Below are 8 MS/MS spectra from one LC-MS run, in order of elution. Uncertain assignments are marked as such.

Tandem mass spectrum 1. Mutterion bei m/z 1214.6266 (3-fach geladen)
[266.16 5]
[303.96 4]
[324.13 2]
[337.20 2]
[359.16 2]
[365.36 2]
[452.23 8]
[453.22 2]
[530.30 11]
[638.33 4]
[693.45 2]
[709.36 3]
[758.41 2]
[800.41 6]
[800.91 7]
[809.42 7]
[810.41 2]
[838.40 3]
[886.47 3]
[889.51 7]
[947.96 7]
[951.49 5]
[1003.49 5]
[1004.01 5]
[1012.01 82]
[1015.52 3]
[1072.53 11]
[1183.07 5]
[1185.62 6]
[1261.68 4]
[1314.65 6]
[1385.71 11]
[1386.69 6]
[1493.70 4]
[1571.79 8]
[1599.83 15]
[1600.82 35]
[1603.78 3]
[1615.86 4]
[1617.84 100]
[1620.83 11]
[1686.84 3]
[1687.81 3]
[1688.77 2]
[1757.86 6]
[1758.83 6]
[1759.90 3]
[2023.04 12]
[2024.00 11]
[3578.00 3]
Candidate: no confident match
Precursor neutral mass: 3640.858 Da

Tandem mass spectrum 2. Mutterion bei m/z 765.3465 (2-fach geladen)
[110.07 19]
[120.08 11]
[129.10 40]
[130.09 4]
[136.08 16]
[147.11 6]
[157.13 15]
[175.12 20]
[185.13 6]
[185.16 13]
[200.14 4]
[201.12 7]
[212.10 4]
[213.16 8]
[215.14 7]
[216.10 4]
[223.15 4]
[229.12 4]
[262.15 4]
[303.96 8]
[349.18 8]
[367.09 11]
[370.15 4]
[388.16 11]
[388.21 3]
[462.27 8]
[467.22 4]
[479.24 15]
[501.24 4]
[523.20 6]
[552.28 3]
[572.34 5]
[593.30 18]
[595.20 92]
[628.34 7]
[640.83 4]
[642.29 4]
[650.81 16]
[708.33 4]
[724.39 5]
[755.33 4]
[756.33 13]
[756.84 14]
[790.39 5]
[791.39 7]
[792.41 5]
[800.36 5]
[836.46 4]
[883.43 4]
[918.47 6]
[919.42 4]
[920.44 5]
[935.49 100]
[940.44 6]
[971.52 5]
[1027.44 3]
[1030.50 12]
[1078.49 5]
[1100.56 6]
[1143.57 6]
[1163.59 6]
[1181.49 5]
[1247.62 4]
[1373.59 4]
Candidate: GGDDLDPNYVLSSR with a sodium ion in place of a proton (+21.982 Da); the site is not settled
Probability: 90%
Other candidates: none in contention
Precursor neutral mass: 1528.678 Da
Fragment assignments:
[110.07 19] ?
[120.08 11] ?
[129.10 40] ?
[130.09 4] ?
[136.08 16] imm. Y
[147.11 6] ?
[157.13 15] ?
[175.12 20] y1
[185.13 6] ?
[185.16 13] int. VL-CO
[200.14 4] ?
[201.12 7] int. LS
[212.10 4] int. PN
[213.16 8] int. VL
[215.14 7] ?
[216.10 4] ?
[223.15 4] ?
[229.12 4] int. DL
[262.15 4] y2
[303.96 8] ?
[349.18 8] y3
[367.09 11] b4
[370.15 4] ?
[388.16 11] ?
[388.21 3] ?
[462.27 8] y4
[467.22 4] ?
[479.24 15] ?
[501.24 4] ?
[523.20 6] ?
[552.28 3] ?
[572.34 5] ?
[593.30 18] ?
[595.20 92] b6
[628.34 7] ?
[640.83 4] ?
[642.29 4] ?
[650.81 16] ?
[708.33 4] y12 2+
[724.39 5] y6
[755.33 4] ?
[756.33 13] ?
[756.84 14] precursor-NH3 2+
[790.39 5] ?
[791.39 7] ?
[792.41 5] ?
[800.36 5] ?
[836.46 4] ?
[883.43 4] ?
[918.47 6] y8-NH3
[919.42 4] ?
[920.44 5] ?
[935.49 100] y8
[940.44 6] ?
[971.52 5] ?
[1027.44 3] ?
[1030.50 12] ?
[1078.49 5] ?
[1100.56 6] ?
[1143.57 6] ?
[1163.59 6] ?
[1181.49 5] ?
[1247.62 4] ?
[1373.59 4] ?

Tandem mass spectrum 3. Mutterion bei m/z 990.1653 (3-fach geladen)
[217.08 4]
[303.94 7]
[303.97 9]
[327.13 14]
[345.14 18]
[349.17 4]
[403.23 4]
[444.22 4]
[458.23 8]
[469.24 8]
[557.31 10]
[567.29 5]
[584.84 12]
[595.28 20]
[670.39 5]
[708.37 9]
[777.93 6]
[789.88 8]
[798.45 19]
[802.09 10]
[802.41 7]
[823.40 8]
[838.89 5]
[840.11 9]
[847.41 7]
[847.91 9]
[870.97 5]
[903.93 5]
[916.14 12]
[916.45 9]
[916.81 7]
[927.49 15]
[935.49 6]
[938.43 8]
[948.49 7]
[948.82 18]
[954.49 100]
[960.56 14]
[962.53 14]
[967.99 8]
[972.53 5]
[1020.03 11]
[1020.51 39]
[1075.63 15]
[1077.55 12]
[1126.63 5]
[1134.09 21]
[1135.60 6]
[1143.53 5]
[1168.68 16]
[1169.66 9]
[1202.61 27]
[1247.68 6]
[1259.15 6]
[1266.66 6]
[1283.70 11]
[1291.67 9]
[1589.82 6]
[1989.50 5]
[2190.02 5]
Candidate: ERATVLQTVFEDYVHSSQRMVSWAK with an M+1 precursor
Probability: 85%
Other candidates: none in contention
Theoretical neutral mass: 2966.4709 Da
Intensity explained: 9%
Organism: Mus musculus
Precursor neutral mass: 2967.474 Da (M+1 peak)
Fragment assignments:
[217.08 4] ?
[303.94 7] ?
[303.97 9] ?
[327.13 14] ?
[345.14 18] ?
[349.17 4] ?
[403.23 4] ?
[444.22 4] ?
[458.23 8] ?
[469.24 8] ?
[557.31 10] b5
[567.29 5] ?
[584.84 12] ?
[595.28 20] ?
[670.39 5] b6
[708.37 9] y12 2+
[777.93 6] ?
[789.88 8] ?
[798.45 19] b7
[802.09 10] ?
[802.41 7] ?
[823.40 8] ?
[838.89 5] y14-NH3 2+
[840.11 9] ?
[847.41 7] y14 2+
[847.91 9] y14 2+ 13C
[870.97 5] ?
[903.93 5] ?
[916.14 12] ?
[916.45 9] ?
[916.81 7] ?
[927.49 15] ?
[935.49 6] ?
[938.43 8] ?
[948.49 7] ?
[948.82 18] ?
[954.49 100] ?
[960.56 14] ?
[962.53 14] ?
[967.99 8] ?
[972.53 5] ?
[1020.03 11] ?
[1020.51 39] ?
[1075.63 15] ?
[1077.55 12] ?
[1126.63 5] ?
[1134.09 21] ?
[1135.60 6] ?
[1143.53 5] ?
[1168.68 16] ?
[1169.66 9] ?
[1202.61 27] ?
[1247.68 6] ?
[1259.15 6] ?
[1266.66 6] ?
[1283.70 11] ?
[1291.67 9] ?
[1589.82 6] ?
[1989.50 5] ?
[2190.02 5] ?

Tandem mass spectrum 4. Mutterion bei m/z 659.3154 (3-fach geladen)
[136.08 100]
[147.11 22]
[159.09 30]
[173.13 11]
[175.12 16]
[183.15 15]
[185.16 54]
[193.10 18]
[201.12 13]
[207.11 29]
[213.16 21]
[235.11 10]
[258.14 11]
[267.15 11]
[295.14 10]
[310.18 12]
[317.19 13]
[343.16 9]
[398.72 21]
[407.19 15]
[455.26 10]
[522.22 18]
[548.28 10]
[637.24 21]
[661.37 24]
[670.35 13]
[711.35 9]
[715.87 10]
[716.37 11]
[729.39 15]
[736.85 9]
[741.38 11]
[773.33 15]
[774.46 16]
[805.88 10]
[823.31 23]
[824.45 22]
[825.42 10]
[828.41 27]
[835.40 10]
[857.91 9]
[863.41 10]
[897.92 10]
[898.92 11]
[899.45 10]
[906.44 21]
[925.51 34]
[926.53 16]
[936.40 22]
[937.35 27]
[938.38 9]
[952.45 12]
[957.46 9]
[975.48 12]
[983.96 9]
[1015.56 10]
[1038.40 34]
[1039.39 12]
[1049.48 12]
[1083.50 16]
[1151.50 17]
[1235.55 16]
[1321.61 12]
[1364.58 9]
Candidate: LSTYSDGGAFFSATSTAYK with an M+2 precursor
Probability: 90%
Other candidates: none in contention
Theoretical neutral mass: 1972.9054 Da
Intensity explained: 22%
Precursor neutral mass: 1974.924 Da (M+2 peak)
Fragment assignments:
[136.08 100] imm. Y
[147.11 22] y1
[159.09 30] ?
[173.13 11] a2
[175.12 16] ?
[183.15 15] ?
[185.16 54] ?
[193.10 18] ?
[201.12 13] b2
[207.11 29] ?
[213.16 21] ?
[235.11 10] ?
[258.14 11] ?
[267.15 11] ?
[295.14 10] ?
[310.18 12] y2
[317.19 13] ?
[343.16 9] ?
[398.72 21] ?
[407.19 15] int. FSAT
[455.26 10] ?
[522.22 18] ?
[548.28 10] ?
[637.24 21] ?
[661.37 24] ?
[670.35 13] y6
[711.35 9] ?
[715.87 10] ?
[716.37 11] ?
[729.39 15] ?
[736.85 9] ?
[741.38 11] y7
[773.33 15] ?
[774.46 16] ?
[805.88 10] ?
[823.31 23] ?
[824.45 22] ?
[825.42 10] ?
[828.41 27] y8
[835.40 10] ?
[857.91 9] ?
[863.41 10] ?
[897.92 10] ?
[898.92 11] ?
[899.45 10] ?
[906.44 21] ?
[925.51 34] ?
[926.53 16] ?
[936.40 22] ?
[937.35 27] ?
[938.38 9] ?
[952.45 12] ?
[957.46 9] y9-H2O
[975.48 12] y9
[983.96 9] ?
[1015.56 10] ?
[1038.40 34] ?
[1039.39 12] ?
[1049.48 12] ?
[1083.50 16] ?
[1151.50 17] ?
[1235.55 16] ?
[1321.61 12] ?
[1364.58 9] ?

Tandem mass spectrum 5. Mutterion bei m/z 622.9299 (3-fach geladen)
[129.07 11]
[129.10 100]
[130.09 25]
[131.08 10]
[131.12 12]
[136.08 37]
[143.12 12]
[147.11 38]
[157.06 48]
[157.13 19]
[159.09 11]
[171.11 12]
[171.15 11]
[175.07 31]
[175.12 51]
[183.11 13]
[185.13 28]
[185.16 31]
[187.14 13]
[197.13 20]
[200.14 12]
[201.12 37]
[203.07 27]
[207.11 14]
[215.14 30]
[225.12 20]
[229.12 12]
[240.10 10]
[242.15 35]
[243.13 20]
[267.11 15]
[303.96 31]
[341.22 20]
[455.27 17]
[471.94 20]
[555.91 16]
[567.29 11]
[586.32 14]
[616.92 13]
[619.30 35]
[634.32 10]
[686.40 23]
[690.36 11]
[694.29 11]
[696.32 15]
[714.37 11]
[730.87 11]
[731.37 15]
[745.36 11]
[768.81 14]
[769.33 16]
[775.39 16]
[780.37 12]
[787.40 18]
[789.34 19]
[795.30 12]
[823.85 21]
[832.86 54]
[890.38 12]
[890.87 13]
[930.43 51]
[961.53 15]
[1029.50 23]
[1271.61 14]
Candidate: SDSGEYELSVQIENMK with a calcium ion in place of two protons (+37.947 Da); the site is not settled
Probability: 40%
Other candidates: none in contention
Precursor neutral mass: 1865.768 Da
Fragment assignments:
[129.07 11] ?
[129.10 100] y1-H2O
[130.09 25] y1-NH3
[131.08 10] ?
[131.12 12] ?
[136.08 37] imm. Y
[143.12 12] ?
[147.11 38] y1
[157.06 48] ?
[157.13 19] ?
[159.09 11] ?
[171.11 12] ?
[171.15 11] ?
[175.07 31] a2
[175.12 51] ?
[183.11 13] ?
[185.13 28] ?
[185.16 31] ?
[187.14 13] ?
[197.13 20] ?
[200.14 12] ?
[201.12 37] ?
[203.07 27] b2
[207.11 14] ?
[215.14 30] ?
[225.12 20] ?
[229.12 12] ?
[240.10 10] ?
[242.15 35] ?
[243.13 20] ?
[267.11 15] ?
[303.96 31] ?
[341.22 20] int. VQI
[455.27 17] ?
[471.94 20] ?
[555.91 16] ?
[567.29 11] ?
[586.32 14] ?
[616.92 13] precursor-H2O 3+
[619.30 35] ?
[634.32 10] y5
[686.40 23] ?
[690.36 11] ?
[694.29 11] ?
[696.32 15] y11 2+
[714.37 11] ?
[730.87 11] ?
[731.37 15] ?
[745.36 11] y6-NH3
[768.81 14] ?
[769.33 16] ?
[775.39 16] ?
[780.37 12] ?
[787.40 18] ?
[789.34 19] y13 2+
[795.30 12] ?
[823.85 21] y14-H2O 2+
[832.86 54] y14 2+
[890.38 12] y15 2+
[890.87 13] ?
[930.43 51] ?
[961.53 15] ?
[1029.50 23] ?
[1271.61 14] ?

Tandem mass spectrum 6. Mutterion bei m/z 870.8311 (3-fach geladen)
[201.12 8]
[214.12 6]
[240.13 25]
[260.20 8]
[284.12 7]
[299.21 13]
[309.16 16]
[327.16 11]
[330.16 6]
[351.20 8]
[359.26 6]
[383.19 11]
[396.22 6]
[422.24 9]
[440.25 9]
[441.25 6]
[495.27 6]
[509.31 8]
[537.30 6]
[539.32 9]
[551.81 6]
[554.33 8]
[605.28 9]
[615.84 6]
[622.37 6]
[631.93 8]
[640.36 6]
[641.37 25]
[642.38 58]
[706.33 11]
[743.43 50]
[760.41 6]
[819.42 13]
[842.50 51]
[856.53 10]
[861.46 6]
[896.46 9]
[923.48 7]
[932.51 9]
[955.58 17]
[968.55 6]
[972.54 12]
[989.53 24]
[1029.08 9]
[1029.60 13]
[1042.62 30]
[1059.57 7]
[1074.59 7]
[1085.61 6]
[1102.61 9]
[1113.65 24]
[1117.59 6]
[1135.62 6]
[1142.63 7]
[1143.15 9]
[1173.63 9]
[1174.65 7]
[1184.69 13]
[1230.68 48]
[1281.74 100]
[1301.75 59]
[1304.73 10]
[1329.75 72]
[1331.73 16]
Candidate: not identified
Precursor neutral mass: 2609.471 Da

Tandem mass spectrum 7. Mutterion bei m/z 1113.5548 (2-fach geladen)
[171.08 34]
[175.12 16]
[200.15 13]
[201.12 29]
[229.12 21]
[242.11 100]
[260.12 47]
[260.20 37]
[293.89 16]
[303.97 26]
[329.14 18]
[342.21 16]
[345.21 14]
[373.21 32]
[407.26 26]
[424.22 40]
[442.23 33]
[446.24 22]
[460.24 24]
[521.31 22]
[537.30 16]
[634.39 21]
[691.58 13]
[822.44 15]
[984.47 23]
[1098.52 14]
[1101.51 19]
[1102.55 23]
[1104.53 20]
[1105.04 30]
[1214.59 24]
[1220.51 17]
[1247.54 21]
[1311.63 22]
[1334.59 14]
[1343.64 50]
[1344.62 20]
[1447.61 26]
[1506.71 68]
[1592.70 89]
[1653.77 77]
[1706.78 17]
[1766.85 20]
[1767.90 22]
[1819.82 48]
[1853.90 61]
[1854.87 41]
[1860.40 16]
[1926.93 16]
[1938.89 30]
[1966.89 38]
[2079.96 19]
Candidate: STAISLFYELSENDLNFIK, carrying a sodium ion in place of a proton (+21.982 Da) at an undetermined site
Probability: 90%
Other candidates: none in contention
Organism: Mus musculus
Precursor neutral mass: 2225.095 Da
Fragment assignments:
[171.08 34] b2-H2O
[175.12 16] ?
[200.15 13] ?
[201.12 29] int. IS
[229.12 21] int. DL
[242.11 100] b3-H2O
[260.12 47] b3
[260.20 37] y2
[293.89 16] ?
[303.97 26] ?
[329.14 18] ?
[342.21 16] ?
[345.21 14] a4
[373.21 32] b4
[407.26 26] y3
[424.22 40] int. LFY
[442.23 33] b5-H2O
[446.24 22] ?
[460.24 24] b5
[521.31 22] y4
[537.30 16] ?
[634.39 21] y5
[691.58 13] ?
[822.44 15] ?
[984.47 23] ?
[1098.52 14] ?
[1101.51 19] y9
[1102.55 23] ?
[1104.53 20] precursor-H2O 2+
[1105.04 30] precursor-NH3 2+
[1214.59 24] y10
[1220.51 17] ?
[1247.54 21] ?
[1311.63 22] ?
[1334.59 14] ?
[1343.64 50] y11
[1344.62 20] ?
[1447.61 26] ?
[1506.71 68] y12
[1592.70 89] b14
[1653.77 77] y13
[1706.78 17] ?
[1766.85 20] y14
[1767.90 22] ?
[1819.82 48] b16
[1853.90 61] y15
[1854.87 41] ?
[1860.40 16] ?
[1926.93 16] ?
[1938.89 30] ?
[1966.89 38] b17
[2079.96 19] b18

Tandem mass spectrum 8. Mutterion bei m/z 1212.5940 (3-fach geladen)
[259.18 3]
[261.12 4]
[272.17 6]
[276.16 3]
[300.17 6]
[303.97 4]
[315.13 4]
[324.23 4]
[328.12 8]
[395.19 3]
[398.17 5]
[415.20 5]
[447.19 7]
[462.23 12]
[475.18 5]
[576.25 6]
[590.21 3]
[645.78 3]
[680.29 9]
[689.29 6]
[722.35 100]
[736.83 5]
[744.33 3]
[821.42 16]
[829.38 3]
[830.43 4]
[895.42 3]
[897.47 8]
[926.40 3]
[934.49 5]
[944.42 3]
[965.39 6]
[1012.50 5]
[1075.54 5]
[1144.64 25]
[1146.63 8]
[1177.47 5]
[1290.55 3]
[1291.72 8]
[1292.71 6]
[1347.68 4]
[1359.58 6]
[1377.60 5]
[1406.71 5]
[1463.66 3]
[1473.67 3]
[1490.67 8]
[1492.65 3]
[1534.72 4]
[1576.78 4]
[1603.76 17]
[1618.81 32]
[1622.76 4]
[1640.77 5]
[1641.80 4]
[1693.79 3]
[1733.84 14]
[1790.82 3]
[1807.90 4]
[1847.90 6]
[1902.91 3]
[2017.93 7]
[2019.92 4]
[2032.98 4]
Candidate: AVAQDNTENPDLSIIWIDPDDFPLLVPYWEK + a sodium ion in place of a proton (+21.982 Da) (site open)
Probability: 90%
Other candidates: none in contention
Organism: Mus musculus
Precursor neutral mass: 3634.760 Da
Fragment assignments:
[259.18 3] ?
[261.12 4] int. PY
[272.17 6] int. IW-CO
[276.16 3] y2
[300.17 6] int. IW
[303.97 4] ?
[315.13 4] int. AQD
[324.23 4] int. PLL
[328.12 8] int. DPD
[395.19 3] ?
[398.17 5] ?
[415.20 5] int. WID
[447.19 7] ?
[462.23 12] y3
[475.18 5] int. PDDF
[576.25 6] int. PYWE
[590.21 3] ?
[645.78 3] ?
[680.29 9] ?
[689.29 6] ?
[722.35 100] y5
[736.83 5] ?
[744.33 3] ?
[821.42 16] y6
[829.38 3] ?
[830.43 4] ?
[895.42 3] ?
[897.47 8] ?
[926.40 3] ?
[934.49 5] y7
[944.42 3] ?
[965.39 6] b9
[1012.50 5] ?
[1075.54 5] ?
[1144.64 25] y9
[1146.63 8] ?
[1177.47 5] b11
[1290.55 3] b12
[1291.72 8] y10
[1292.71 6] ?
[1347.68 4] ?
[1359.58 6] b13-H2O
[1377.60 5] b13
[1406.71 5] y11
[1463.66 3] ?
[1473.67 3] b14-NH3
[1490.67 8] b14
[1492.65 3] ?
[1534.72 4] ?
[1576.78 4] ?
[1603.76 17] b15
[1618.81 32] y13
[1622.76 4] ?
[1640.77 5] ?
[1641.80 4] ?
[1693.79 3] ?
[1733.84 14] y14
[1790.82 3] ?
[1807.90 4] ?
[1847.90 6] ?
[1902.91 3] b17
[2017.93 7] b18
[2019.92 4] ?
[2032.98 4] y16

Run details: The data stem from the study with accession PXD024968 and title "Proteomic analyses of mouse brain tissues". In terms of species, the sample is from Mus musculus. Digestion enzyme: trypsin. How were the spectra acquired? On Q Exactive HF, using HCD.